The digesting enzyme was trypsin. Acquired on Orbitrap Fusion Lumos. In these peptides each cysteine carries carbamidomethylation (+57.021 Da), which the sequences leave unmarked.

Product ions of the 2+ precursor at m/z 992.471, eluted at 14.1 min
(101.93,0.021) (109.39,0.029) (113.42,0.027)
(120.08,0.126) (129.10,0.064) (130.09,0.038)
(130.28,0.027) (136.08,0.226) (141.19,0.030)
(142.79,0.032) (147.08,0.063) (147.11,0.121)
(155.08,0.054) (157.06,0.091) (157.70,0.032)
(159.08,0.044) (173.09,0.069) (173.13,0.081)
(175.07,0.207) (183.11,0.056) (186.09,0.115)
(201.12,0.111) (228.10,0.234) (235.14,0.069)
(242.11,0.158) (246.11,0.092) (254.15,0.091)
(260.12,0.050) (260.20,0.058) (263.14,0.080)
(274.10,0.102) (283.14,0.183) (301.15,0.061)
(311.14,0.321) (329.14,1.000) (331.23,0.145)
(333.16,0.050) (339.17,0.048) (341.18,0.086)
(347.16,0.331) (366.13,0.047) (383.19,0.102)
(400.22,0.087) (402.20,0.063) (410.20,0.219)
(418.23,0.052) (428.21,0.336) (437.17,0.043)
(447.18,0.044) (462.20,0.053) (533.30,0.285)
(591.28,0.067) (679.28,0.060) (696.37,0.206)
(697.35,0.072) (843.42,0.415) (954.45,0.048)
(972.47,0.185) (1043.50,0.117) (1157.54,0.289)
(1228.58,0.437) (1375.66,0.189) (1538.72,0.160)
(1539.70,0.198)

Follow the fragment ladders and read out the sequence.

The uncharged mass of the precursor at m/z 992.471 (2+) is 1982.927 Da.

The y ladder begins at 19.018 (water plus a proton) and is read from the C-terminus:
y1 147.11: +128.09 = K
y2 260.20: +113.09 = L/I
y3 331.23: +71.03 = A
y5 533.30: +202.07 = possibly A + M, or D + S
y6 696.37: +163.07 = Y
y7 843.42: +147.05 = F
y8 972.47: +129.05 = E
y9 1043.50: +71.03 = A
y10 1157.54: +114.04 = N
y11 1228.58: +71.04 = A
y12 1375.66: +147.08 = F
y13 1538.72: +163.06 = Y
Difference between MH+ and the last y ion: 445.21 = a gap, not read here

b ladder as read from the N-terminus, with a proton (1.007) as the base:
b2 175.07: +174.06 = possibly S + S
b3 246.11: +71.04 = A
b4 347.16: +101.05 = T

Between the cleavages of b 347.16 and y 1538.72, by the precursor mass: 99.06 = V

What the steps support is [174.06 Da]ATVYFANAEFY[202.07 Da]ALK; they leave the rest open. Mass does not tell L from I, so L stands for either.

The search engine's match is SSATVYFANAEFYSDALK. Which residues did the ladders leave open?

174.06: SS, 174.064 by calculation
202.07: SD, 202.059 by calculation
The peptide's calculated mass is 1982.926 Da.

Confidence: 99%
Fragment annotation:
120.08 → imm. F
129.10 → y1-18
130.09 → y1-17
136.08 → imm. Y
147.08 → a2
147.11 → y1
155.08 → internal AT-18
157.06 → b2-18
159.08 → internal SA
173.09 → internal AT
173.13 → internal TV-28
175.07 → b2
183.11 → internal TV-18
186.09 → internal AN
201.12 → internal TV
228.10 → b3-18
235.14 → internal VY-28
242.11 → internal SAT-18
246.11 → b3
260.12 → internal SAT
260.20 → y2
263.14 → internal VY
274.10 → internal SDA
283.14 → internal YF-28
311.14 → internal YF
329.14 → b4-18
331.23 → y3
333.16 → internal FAN
347.16 → b4
366.13 → internal YSD
428.21 → b5-18
437.17 → internal YSDA
462.20 → internal NAEF
533.30 → y5
591.28 → b6-18
696.37 → y6
843.42 → y7
954.45 → y8-18
972.47 → y8
1043.50 → y9
1157.54 → y10
1228.58 → y11
1375.66 → y12
1538.72 → y13